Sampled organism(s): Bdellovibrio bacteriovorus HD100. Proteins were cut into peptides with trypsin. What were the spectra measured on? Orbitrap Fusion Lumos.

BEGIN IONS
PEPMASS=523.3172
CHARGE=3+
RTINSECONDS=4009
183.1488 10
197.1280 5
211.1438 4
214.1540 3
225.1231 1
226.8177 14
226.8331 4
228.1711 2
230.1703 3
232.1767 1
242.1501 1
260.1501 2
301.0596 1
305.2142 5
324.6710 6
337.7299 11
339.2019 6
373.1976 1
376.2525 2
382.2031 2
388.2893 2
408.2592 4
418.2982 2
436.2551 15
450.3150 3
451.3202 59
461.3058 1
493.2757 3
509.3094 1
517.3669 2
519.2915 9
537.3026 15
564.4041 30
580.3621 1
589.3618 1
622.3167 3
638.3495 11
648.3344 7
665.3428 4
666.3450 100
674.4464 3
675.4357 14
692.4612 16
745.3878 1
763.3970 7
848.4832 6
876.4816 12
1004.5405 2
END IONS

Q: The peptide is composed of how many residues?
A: Its length is 8 residues.

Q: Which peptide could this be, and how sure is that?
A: (tmtpro)-MTEPIQIK(tmtpro)
How sure: 99%

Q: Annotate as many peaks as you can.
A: 666.3450 is b3 | 451.3202 is y1 | 564.4041 is y2 | 692.4612 is y3 | 436.2551 is b1 | 537.3026 is b2 | 675.4357 is y3-NH3 | 876.4816 is b5 | 638.3495 is a3 | 183.1488 is internal PI-CO | 519.2915 is b2-H2O | 763.3970 is b4 | 648.3344 is b3-H2O | 339.2019 is internal PIQ | 848.4832 is a5 | 305.2142 is whole tag | 408.2592 is a1 | 211.1438 is internal PI | 214.1540 is internal IQ-CO | 1004.5405 is b6 | 509.3094 is a2 | 745.3878 is b4-H2O | 242.1501 is internal IQ